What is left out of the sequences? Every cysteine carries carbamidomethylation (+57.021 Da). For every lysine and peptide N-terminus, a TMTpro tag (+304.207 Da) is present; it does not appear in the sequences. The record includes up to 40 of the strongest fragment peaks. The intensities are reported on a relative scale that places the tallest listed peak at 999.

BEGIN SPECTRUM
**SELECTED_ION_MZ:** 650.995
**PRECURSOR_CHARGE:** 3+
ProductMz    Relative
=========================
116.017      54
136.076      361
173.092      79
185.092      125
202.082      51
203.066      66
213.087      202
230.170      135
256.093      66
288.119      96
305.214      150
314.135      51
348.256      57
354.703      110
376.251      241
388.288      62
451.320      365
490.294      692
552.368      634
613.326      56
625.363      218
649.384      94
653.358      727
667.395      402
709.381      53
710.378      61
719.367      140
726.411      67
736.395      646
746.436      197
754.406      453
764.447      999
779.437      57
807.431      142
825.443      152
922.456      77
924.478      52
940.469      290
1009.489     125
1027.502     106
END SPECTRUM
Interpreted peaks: 451.320 y1 +K, 552.368 y2 +T, 667.395 y3 +D, 764.447 y4 +P, 924.478 y5 +C, 376.251 b1 +A, 490.294 b2 +N, 653.358 b3 +Y, 754.406 b4 +T, 825.443 b5 +A, 940.469 b6 +D, 1027.502 b7 +S, 649.384 y3-H2O, 746.436 y4-H2O, 736.395 b4-H2O, 807.431 b5-H2O, 922.456 b6-H2O, 1009.489 b7-H2O, 348.256 a1, 625.363 a3, 726.411 a4, 173.092 internal TA, 185.092 internal PD-CO, 203.066 internal DS, 213.087 internal PD, 288.119 internal TAD, 314.135 internal PDT, 136.076 Y immonium, 305.214 whole tag
First choice: ANYTADSCPDTK (confidence 0.99)
Chemical formula: C70[13C]14H133N17[15N]4O29S
Matched intensity: 90%
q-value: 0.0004
Source protein: Titin (TTN, A0A9F5I8Y1)
Location: 16457-16468
Organism: Python bivittatus
Stretches of unproven order: none

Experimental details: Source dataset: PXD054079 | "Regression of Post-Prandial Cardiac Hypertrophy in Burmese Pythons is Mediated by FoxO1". The biological source of the sample is Python bivittatus. The sample: material: heart ventricle tissue; mixed: pooled feeding timepoints (TMT multiplex). Enzyme used for proteolysis: trypsin. Tandem mass spectra were obtained on Q Exactive HF-X. Fragment peaks have been charge-reduced to 1+ wherever their charge could be determined.